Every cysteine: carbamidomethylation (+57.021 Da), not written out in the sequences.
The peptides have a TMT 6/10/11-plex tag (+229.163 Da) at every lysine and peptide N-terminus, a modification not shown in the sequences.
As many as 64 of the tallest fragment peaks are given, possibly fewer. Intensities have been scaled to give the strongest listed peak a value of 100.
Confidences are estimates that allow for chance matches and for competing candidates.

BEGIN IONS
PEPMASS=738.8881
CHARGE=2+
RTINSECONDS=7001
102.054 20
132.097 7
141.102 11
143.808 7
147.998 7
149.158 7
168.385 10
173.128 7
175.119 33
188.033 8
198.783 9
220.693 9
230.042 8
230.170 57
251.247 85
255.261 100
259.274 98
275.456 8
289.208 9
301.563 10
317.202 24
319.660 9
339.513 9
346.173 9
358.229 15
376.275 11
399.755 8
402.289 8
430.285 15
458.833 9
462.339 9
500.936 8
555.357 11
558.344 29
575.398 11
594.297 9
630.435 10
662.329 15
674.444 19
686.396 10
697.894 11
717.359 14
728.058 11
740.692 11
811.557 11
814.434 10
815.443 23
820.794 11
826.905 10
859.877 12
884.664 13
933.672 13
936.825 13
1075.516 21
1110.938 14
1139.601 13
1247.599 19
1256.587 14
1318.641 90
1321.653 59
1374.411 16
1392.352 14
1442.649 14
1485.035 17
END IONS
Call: SLQQEMENLR [almost certain, 99%]
Cleavages seen: 7 of 9
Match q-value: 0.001
Measured neutral mass: 1475.762 Da
Marked peaks:
102.054	imm E
175.119	y1
230.170	tag ion
289.208	a1
317.202	b1
402.289	a2
430.285	b2
558.344	b3
662.329	y5
686.396	b4
815.443	b5
1075.516	b7

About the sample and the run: The sample material stems from Mytilus galloprovincialis. Proteins were subjected to digestion with trypsin. Source instrument: LTQ Orbitrap Elite.